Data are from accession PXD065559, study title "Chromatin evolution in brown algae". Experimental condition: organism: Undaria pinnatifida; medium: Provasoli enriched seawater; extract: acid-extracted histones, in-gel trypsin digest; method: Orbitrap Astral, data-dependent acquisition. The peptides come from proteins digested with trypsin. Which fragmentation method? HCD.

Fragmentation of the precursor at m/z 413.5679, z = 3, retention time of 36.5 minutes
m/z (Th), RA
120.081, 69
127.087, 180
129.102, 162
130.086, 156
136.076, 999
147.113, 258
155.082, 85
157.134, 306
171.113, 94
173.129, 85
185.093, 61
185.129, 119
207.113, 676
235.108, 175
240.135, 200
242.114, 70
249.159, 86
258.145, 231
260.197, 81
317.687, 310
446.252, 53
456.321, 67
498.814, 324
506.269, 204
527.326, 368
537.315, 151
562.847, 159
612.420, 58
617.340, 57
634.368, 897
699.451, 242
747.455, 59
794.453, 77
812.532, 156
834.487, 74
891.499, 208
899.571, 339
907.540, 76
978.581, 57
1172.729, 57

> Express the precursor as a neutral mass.
(m/z − 1.00728) × 3 = 1237.682 Da.

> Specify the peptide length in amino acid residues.
The peptide has 11 residues.

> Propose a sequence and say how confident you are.
AYLGSLPAYRK
Confidence: very strong, 99%

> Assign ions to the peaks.
136.076 Imm-Y
634.368 y5
207.113 a2
317.687 y5++
147.113 y1
258.145 internal LGS
891.499 y8
240.135 internal LGS-H2O
235.108 b2
129.102 y1-H2O
130.086 y1-NH3
537.315 y4
171.113 internal LG
834.487 y7
747.455 y6
617.340 y5-NH3
446.252 y8++

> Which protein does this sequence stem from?
Photosystem I reaction center subunit XI (psaL, A0A0R6M949, Undaria pinnatifida), residues 29 to 39 (other genes whose proteins hold it: 1).